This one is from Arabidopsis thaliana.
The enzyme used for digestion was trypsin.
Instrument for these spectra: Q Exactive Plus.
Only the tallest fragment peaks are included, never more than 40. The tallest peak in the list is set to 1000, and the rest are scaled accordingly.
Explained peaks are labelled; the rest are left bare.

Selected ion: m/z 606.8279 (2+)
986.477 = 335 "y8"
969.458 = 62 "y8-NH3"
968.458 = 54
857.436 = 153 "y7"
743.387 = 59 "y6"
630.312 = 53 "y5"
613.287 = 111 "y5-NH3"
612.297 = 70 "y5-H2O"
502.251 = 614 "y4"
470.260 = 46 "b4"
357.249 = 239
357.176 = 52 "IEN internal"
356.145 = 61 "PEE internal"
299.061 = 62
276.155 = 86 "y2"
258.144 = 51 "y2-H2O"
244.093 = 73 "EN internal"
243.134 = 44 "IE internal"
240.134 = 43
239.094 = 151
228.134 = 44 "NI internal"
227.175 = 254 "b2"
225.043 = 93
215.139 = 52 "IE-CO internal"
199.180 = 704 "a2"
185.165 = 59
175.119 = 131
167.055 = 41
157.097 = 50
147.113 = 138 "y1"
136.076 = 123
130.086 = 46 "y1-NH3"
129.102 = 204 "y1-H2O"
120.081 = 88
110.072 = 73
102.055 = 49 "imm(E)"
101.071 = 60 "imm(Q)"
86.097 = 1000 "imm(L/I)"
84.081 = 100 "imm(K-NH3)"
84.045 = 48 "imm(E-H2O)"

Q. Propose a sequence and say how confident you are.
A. {"LIENIQPEEK": "99%"}